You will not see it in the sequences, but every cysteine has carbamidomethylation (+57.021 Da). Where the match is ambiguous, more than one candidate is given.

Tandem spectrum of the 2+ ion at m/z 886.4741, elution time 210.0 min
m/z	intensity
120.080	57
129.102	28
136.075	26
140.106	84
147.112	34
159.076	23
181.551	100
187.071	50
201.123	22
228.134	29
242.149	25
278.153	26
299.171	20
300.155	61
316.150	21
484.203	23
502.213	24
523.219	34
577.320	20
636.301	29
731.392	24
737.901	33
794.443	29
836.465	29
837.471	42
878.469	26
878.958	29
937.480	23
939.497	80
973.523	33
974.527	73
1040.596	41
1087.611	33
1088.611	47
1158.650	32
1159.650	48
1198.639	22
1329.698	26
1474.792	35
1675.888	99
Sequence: DALSDLALHFLNK(prop)MK, probability 70%
Measured neutral mass: 1770.934 Da
Marked peaks: 120.080: imm F, 129.102: y1-H2O, 147.112: y1, 159.076: a2, 187.071: b2, 278.153: y2, 300.155: b3, 316.150: internal LSD, 484.203: b5-H2O, 502.213: b5, 836.465: y6, 973.523: y7

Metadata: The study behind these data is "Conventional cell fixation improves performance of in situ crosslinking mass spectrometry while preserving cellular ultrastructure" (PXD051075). Organisms in this study: Escherichia coli and Homo sapiens. Recorded for this sample: strain: A549; material: cells; treatment: no fixation; dose: 1 mM labeling reagent; time: 30 min labeling; medium: Ham's F-12K with 10% FBS. Enzyme used for proteolysis: trypsin. Spectra were recorded on Orbitrap Eclipse using HCD fragmentation.